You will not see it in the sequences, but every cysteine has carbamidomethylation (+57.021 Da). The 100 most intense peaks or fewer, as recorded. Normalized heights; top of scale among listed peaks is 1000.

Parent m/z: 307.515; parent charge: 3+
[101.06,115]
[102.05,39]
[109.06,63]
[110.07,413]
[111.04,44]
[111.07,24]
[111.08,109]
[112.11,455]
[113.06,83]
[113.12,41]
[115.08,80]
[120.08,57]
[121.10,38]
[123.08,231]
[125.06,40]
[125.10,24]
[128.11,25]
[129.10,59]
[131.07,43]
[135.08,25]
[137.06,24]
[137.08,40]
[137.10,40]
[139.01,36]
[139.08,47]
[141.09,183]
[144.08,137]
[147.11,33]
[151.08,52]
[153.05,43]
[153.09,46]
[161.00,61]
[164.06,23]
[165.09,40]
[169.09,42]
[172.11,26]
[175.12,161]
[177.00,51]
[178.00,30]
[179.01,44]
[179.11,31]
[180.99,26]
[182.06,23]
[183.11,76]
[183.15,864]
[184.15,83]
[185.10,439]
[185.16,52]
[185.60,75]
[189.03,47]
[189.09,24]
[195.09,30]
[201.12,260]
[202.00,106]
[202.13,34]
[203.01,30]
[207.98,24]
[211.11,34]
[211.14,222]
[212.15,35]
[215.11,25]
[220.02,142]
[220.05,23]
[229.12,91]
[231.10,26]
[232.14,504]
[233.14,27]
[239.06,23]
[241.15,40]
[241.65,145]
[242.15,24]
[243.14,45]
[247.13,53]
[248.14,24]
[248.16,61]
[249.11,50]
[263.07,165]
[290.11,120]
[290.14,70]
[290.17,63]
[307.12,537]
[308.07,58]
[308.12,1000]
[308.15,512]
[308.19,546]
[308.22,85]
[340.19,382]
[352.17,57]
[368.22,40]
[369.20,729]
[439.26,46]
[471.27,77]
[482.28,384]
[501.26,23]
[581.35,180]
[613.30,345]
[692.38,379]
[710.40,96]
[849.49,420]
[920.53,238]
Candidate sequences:
1) [Delta:H(2)C(2)]-ALEVIHGR - 0.90
Modified residues: an acetaldehyde adduct on the N-terminus
Theoretical neutral mass: 919.5240 Da
Share of listed intensity explained: 45%
Observed mass: 919.523 Da
What each peak is: 102.05 E immonium, 110.07 H immonium, 111.07 H immonium 13C, 175.12 y1, 183.15 a2, 184.15 a2 13C, 185.10 y3++, 185.60 y3++ 13C, 195.09 int(HG), 201.12 int(EV-CO), 202.13 int(EV-CO) 13C, 211.11 int(EV-H2O), 211.14 b2, 212.15 b2 13C, 215.11 y2-NH3, 229.12 int(EV), 232.14 y2, 233.14 y2 13C, 241.65 y4++, 242.15 y4++ 13C, 243.14 int(LE), 340.19 b3, 352.17 y3-NH3, 369.20 y3, 439.26 b4, 482.28 y4, 581.35 y5, 692.38 y6-H2O, 710.40 y6, 920.53 parent

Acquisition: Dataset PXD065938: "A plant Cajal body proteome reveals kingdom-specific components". The biological source of the sample is Nicotiana benthamiana. Conditions of this sample: material: leaf nuclear fractions and isolated Cajal bodies; extract: fluorescence-activated sorted nuclei and particles, crosslink reversed; method: label-free, Orbitrap Exploris 480, top20 HCD; pooled peak list. Enzymatic digestion was performed using trypsin. The peak lists were processed by MaxQuant, which moves fragments of known charge to their 1+ m/z.